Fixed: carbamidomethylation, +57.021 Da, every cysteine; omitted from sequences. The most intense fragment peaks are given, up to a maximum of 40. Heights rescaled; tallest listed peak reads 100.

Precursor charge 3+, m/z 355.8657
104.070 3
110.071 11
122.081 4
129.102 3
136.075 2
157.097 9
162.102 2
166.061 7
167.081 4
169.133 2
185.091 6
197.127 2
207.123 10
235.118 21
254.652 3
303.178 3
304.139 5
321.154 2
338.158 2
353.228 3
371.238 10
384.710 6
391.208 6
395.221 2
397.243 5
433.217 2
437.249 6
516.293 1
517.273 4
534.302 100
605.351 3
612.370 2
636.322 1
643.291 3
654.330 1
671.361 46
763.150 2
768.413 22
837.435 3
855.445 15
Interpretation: LPSPHPVRY
How sure: 0.99
Other possibilities: none
Monoisotopic mass: 1064.5767 Da | Precursor mass error: -1.4 ppm | Explained intensity: 80% | Bonds covered: 5 of 8 | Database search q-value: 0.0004 | From protein: Centromere-associated protein E (CENPE, Q02224) | Measured neutral mass: 1064.575 Da | Order taken from the database: L1-P2, V7-Y9
Fragment assignments:
437.249 → y3
534.302 → y4
671.361 → y5
768.413 → y6
384.710 → y6 2+
855.445 → y7
321.154 → y2-NH3
516.293 → y4-H2O
517.273 → y4-NH3
654.330 → y5-NH3
837.435 → y7-H2O
157.097 → internal-PS-CO
167.081 → internal-PS-H2O
169.133 → internal-PV-CO
185.091 → internal-PS
197.127 → internal-PV
207.123 → internal-PH-CO
235.118 → internal-PH
353.228 → internal-PVR
110.071 → imm(H)
136.075 → imm(Y)

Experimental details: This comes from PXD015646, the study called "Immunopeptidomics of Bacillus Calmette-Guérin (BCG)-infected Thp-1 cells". Recorded for this sample: organism: Homo sapiens infected with Mycobacterium bovis BCG; strain: THP-1; material: macrophage-like cells (PMA-differentiated); treatment: infection with BCG-GFP; extract: HLA class I-bound peptides (W6/32 immunoprecipitation); fraction: pooled odd HPLC fractions. No protease was added before measurement. Spectrometer: Orbitrap Fusion Lumos.